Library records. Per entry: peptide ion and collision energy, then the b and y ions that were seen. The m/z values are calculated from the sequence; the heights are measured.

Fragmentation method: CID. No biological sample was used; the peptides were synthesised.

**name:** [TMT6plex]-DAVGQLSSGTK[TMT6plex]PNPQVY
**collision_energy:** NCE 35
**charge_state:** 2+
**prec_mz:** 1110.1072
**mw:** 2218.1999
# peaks
1044.552 ... 1.00 "b9";
1019.570 ... 0.58 "b16++";
970.036 ... 0.49 "b15++";
900.499 ... 0.37 "b7";
857.480 ... 0.35 "b13++";
906.007 ... 0.30 "b14++";
987.531 ... 0.29 "b8";
751.933 ... 0.25 "b11++";
1502.858 ... 0.20 "b11";
938.012 ... 0.19 "y16++";
813.467 ... 0.16 "b6";
700.383 ... 0.15 "b5";
1074.615 ... 0.15 "y7";
852.960 ... 0.14 "y14++";
902.494 ... 0.14 "y15++";
717.357 ... 0.11 "y6";
588.335 ... 0.10 "y8++";
1145.600 ... 0.09 "b10";
1232.684 ... 0.09 "y9";
1319.716 ... 0.08 "y10";
1406.748 ... 0.08 "y11";
345.197 ... 0.07 "b1";
800.459 ... 0.07 "b12++";
1713.954 ... 0.07 "b13";
416.234 ... 0.05 "b2";
515.303 ... 0.05 "b3";
660.361 ... 0.05 "y10++";
1704.912 ... 0.05 "y14";
1875.017 ... 0.05 "y16";
572.324 ... 0.04 "b4";
824.449 ... 0.04 "y13++";
1175.662 ... 0.04 "y8";
506.261 ... 0.03 "y4";
703.878 ... 0.03 "y11++";
1519.832 ... 0.03 "y12";
1803.980 ... 0.03 "y15";
409.208 ... 0.02 "y3";
1599.911 ... 0.02 "b12"

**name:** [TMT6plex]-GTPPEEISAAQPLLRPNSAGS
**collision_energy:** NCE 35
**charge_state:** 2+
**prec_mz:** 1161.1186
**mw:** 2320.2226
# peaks
1011.558 ... 1.00 "y10";
967.503 ... 0.88 "y19++";
1139.617 ... 0.87 "y11";
1933.998 ... 0.69 "y19";
1368.723 ... 0.56 "y14";
1481.807 ... 0.53 "y15";
840.430 ... 0.48 "b6";
953.514 ... 0.47 "b7";
711.387 ... 0.39 "b5";
1310.679 ... 0.39 "b11";
1108.597 ... 0.35 "b20++";
1111.583 ... 0.35 "b9";
1210.654 ... 0.35 "y12";
688.337 ... 0.34 "y7";
388.239 ... 0.24 "b2";
1610.850 ... 0.23 "y16";
1040.546 ... 0.20 "b8";
801.421 ... 0.17 "y8";
1080.087 ... 0.12 "b19++";
1182.620 ... 0.12 "b10";
1001.052 ... 0.11 "b17++";
1018.026 ... 0.11 "y20++";
1281.691 ... 0.11 "y13";
532.236 ... 0.09 "y6";
914.505 ... 0.08 "y9";
1044.568 ... 0.07 "b18++";
1739.892 ... 0.07 "y17";
1790.001 ... 0.07 "b15";
1836.945 ... 0.07 "y18";
870.450 ... 0.06 "y17++";
1633.900 ... 0.06 "b14";
895.504 ... 0.04 "b15++";
944.031 ... 0.04 "b16++";
485.292 ... 0.03 "b3";
641.349 ... 0.03 "y13++";
684.865 ... 0.03 "y14++";
1520.816 ... 0.03 "b13";
605.831 ... 0.02 "y12++";
741.407 ... 0.02 "y15++"

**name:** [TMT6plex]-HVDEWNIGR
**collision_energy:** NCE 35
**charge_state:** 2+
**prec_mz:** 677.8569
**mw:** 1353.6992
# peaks
581.324 ... 1.00 "b3";
774.389 ... 0.98 "y6";
645.347 ... 0.53 "y5";
988.485 ... 0.30 "y8";
889.416 ... 0.24 "y7";
710.367 ... 0.23 "b4";
505.748 ... 0.21 "b6++";
367.229 ... 0.20 "b1";
466.298 ... 0.12 "b2";
1010.489 ... 0.12 "b6";
230.137 ... 0.11 "y4++";
1180.595 ... 0.08 "b8";
896.446 ... 0.06 "b5";
448.727 ... 0.05 "b5++";
562.290 ... 0.05 "b7++";
1123.573 ... 0.05 "b7";
459.267 ... 0.03 "y4";
345.224 ... 0.02 "y3";
355.687 ... 0.02 "b4++";
590.801 ... 0.02 "b8++";
232.140 ... 0.01 "y2"

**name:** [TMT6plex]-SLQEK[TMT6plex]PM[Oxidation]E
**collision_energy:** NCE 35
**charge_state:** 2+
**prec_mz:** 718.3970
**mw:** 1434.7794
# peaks
687.387 ... 1.00 "b4";
522.826 ... 0.10 "b5++";
430.286 ... 0.08 "b2";
1044.645 ... 0.05 "b5";
644.870 ... 0.04 "b7++";
392.149 ... 0.03 "y3";
749.406 ... 0.03 "y4";
558.345 ... 0.02 "b3";
571.353 ... 0.02 "b6++";
317.202 ... 0.01 "b1";
878.449 ... 0.01 "y5";
1006.508 ... 0.01 "y6"

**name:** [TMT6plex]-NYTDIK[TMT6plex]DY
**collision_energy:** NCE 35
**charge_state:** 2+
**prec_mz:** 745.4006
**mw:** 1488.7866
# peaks
654.864 ... 1.00 "b7++";
723.351 ... 0.43 "b4";
767.450 ... 0.29 "y4";
597.350 ... 0.14 "b6++";
983.525 ... 0.07 "y6";
344.213 ... 0.05 "b1";
507.276 ... 0.05 "b2";
1146.588 ... 0.04 "y7";
608.324 ... 0.03 "b3";
836.435 ... 0.03 "b5";
882.477 ... 0.03 "y5"

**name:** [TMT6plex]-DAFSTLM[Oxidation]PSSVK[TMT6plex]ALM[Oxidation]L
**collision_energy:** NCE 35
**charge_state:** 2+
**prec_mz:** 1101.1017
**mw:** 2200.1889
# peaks
1190.702 ... 1.00 "y9";
1011.502 ... 0.91 "b7";
864.466 ... 0.65 "b6";
962.037 ... 0.48 "b14++";
1035.554 ... 0.48 "b15++";
905.495 ... 0.35 "b13++";
751.382 ... 0.26 "b5";
650.335 ... 0.22 "b4";
820.516 ... 0.22 "y5";
869.976 ... 0.22 "b12++";
1006.617 ... 0.22 "y7";
1337.737 ... 0.22 "y10";
563.303 ... 0.17 "b3";
919.585 ... 0.17 "y6";
929.007 ... 0.17 "y15++";
345.197 ... 0.13 "b1";
416.234 ... 0.13 "b2";
1450.821 ... 0.09 "y11";
1551.869 ... 0.09 "y12";
1638.901 ... 0.09 "y13";
1857.006 ... 0.09 "y15";
819.954 ... 0.04 "y13++";
1381.687 ... 0.04 "b11"

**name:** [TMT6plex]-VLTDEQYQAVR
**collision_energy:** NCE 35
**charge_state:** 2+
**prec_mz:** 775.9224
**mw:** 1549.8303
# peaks
893.448 ... 1.00 "y7";
658.397 ... 0.98 "b4";
1222.606 ... 0.62 "y10";
1109.522 ... 0.38 "y9";
915.498 ... 0.30 "b6";
329.239 ... 0.29 "b1";
442.323 ... 0.22 "b2";
764.405 ... 0.17 "y6";
787.440 ... 0.17 "b5";
1008.474 ... 0.17 "y8";
1376.726 ... 0.15 "b10";
1078.562 ... 0.13 "b7";
1206.620 ... 0.12 "b8";
1277.657 ... 0.12 "b9";
543.370 ... 0.11 "b3";
636.346 ... 0.07 "y5";
473.283 ... 0.04 "y4";
345.224 ... 0.03 "y3";
274.187 ... 0.01 "y2"

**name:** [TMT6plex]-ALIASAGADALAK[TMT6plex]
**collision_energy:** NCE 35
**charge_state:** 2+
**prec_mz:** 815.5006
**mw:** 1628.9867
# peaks
631.434 ... 1.00 "y4";
1103.626 ... 0.99 "y10";
999.567 ... 0.81 "b9";
527.375 ... 0.76 "b3";
874.520 ... 0.74 "y7";
1032.589 ... 0.74 "y9";
414.291 ... 0.72 "b2";
598.413 ... 0.64 "b4";
685.445 ... 0.52 "b5";
1216.710 ... 0.44 "y11";
376.276 ... 0.42 "y1";
945.557 ... 0.38 "y8";
447.313 ... 0.37 "y2";
756.482 ... 0.36 "b6";
301.207 ... 0.33 "b1";
746.461 ... 0.27 "y5";
1183.688 ... 0.27 "b11";
1254.725 ... 0.26 "b12";
1070.604 ... 0.24 "b10";
884.540 ... 0.23 "b8";
560.397 ... 0.19 "y3";
1329.794 ... 0.17 "y12";
473.282 ... 0.09 "y8++";
516.798 ... 0.02 "y9++";
665.401 ... 0.02 "y12++";
608.859 ... 0.01 "y11++"

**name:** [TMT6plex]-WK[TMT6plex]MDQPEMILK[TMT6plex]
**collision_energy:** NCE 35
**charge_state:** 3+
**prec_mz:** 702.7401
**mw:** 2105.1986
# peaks
510.291 ... 1.00 "b4++";
687.368 ... 0.23 "b7++";
752.888 ... 0.22 "b8++";
574.320 ... 0.19 "b5++";
1087.638 ... 0.18 "y7";
489.360 ... 0.17 "y2";
809.430 ... 0.15 "b9++";
959.580 ... 0.14 "y6";
733.484 ... 0.11 "y4";
602.444 ... 0.10 "y3";
376.276 ... 0.09 "y1";
862.527 ... 0.08 "y5";
1019.575 ... 0.06 "b4";
865.972 ... 0.05 "b10++";
1147.633 ... 0.04 "b5";
452.778 ... 0.03 "b3++";
622.847 ... 0.03 "b6++";
845.985 ... 0.03 "y10++";
387.257 ... 0.02 "b2++";
416.250 ... 0.02 "b1";
480.293 ... 0.02 "y6++"

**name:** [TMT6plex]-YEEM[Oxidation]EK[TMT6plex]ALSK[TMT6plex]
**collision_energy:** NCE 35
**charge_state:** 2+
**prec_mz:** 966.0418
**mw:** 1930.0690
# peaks
1004.687 ... 1.00 "y5";
463.308 ... 0.66 "y2";
651.319 ... 0.59 "b3";
927.397 ... 0.56 "b5";
1468.776 ... 0.54 "b8";
647.429 ... 0.49 "y4";
522.276 ... 0.44 "b2";
576.392 ... 0.44 "y3";
705.407 ... 0.39 "y8++";
376.276 ... 0.36 "y1";
1555.808 ... 0.32 "b9";
1280.765 ... 0.31 "y7";
1284.655 ... 0.31 "b6";
1355.692 ... 0.31 "b7";
640.886 ... 0.27 "y7++";
1538.850 ... 0.25 "y9";
769.929 ... 0.24 "y9++";
502.847 ... 0.22 "y5++";
1409.807 ... 0.22 "y8";
734.892 ... 0.20 "b8++";
778.408 ... 0.16 "b9++";
393.234 ... 0.15 "b1";
1133.729 ... 0.15 "y6";
798.354 ... 0.14 "b4";
678.349 ... 0.07 "b7++";
642.831 ... 0.05 "b6++";
567.368 ... 0.02 "y6++"